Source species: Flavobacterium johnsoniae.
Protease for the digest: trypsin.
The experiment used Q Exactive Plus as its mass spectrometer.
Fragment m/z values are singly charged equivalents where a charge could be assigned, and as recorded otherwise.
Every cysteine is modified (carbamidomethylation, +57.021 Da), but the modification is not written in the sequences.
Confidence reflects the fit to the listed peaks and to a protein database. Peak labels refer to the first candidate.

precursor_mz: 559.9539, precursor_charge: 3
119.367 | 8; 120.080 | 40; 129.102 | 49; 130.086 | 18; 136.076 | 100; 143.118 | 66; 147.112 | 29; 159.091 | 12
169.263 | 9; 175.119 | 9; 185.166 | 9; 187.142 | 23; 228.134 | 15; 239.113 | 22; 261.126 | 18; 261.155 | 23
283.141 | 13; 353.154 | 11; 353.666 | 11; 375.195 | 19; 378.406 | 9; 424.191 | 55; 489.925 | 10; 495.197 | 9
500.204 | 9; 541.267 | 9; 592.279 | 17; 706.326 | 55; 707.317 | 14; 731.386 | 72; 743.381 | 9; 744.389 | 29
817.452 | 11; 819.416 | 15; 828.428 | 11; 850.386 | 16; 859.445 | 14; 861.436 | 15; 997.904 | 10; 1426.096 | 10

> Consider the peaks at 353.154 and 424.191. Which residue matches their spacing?
Measured gap 71.037 versus residue mass 71.037: a match to alanine (A).

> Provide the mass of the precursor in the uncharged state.
M = (m/z − 1.00728) × 3 = 1676.840 Da.

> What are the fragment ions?
731.386 = y6+ | 706.326 = b7+ | 424.191 = b4+ | 129.102 = y1-H2O+ | 147.112 = y1+ | 261.155 = y2+ | 239.113 = b2+ | 375.195 = y3+ | 261.126 = b5++ | 130.086 = y1-NH3+ | 592.279 = b6+ | 228.134 = internal NL | 819.416 = b8+ | 859.445 = y7+ | 283.141 = internal NAP | 159.091 = immonium W | 353.666 = b7++ | 353.154 = b3+

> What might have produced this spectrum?
THNAPANLQGIWNNK
Chance of being right: 99%